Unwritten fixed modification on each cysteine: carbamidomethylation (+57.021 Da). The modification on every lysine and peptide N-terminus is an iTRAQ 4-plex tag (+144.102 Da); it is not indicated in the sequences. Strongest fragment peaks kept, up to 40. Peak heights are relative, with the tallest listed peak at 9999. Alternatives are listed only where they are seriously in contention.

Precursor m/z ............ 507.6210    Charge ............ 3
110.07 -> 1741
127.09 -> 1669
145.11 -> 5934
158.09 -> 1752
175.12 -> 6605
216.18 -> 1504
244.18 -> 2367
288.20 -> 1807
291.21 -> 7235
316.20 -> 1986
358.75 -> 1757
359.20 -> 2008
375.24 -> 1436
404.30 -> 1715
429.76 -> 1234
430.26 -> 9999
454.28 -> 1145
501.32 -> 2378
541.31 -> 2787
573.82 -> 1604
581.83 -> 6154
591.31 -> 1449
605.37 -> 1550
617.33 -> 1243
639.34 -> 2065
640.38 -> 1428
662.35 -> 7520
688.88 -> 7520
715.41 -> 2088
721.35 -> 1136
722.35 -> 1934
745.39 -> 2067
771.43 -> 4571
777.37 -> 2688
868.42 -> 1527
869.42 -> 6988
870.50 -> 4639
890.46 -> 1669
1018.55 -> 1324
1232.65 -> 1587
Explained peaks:
y1: 175.12
y2: 288.20
y3: 375.24
y5: 591.31
y6: 662.35
y7: 777.37
y8: 890.46
y9 2+: 581.83
y10 2+: 639.34
b1: 244.18
b2: 359.20
b3 2+: 316.20
b5 2+: 430.26
b8 2+: 573.82
b9 2+: 617.33
y1-NH3: 158.09
a1: 216.18
internal DKL: 501.32
intact tag: 145.11
Proposed peptides:
* VDKLDASESLR, 0.99
PTMs: only the fixed ones
Chemical formula: C59[13C]6H113N17[15N]2O22
Calculated monoisotopic mass: 1519.8450 Da
Matched intensity: 52%
Bonds covered: 9 of 10
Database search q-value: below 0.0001
Measured neutral mass: 1519.841 Da
Order taken from the database: S7-E8

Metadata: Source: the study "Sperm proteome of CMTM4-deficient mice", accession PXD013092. The sample derives from Mus musculus. Conditions of this sample: material: sperm; itraq mix: Cmtm4 knockout and wild type. Digestion enzyme: trypsin. Recorded on Q Exactive.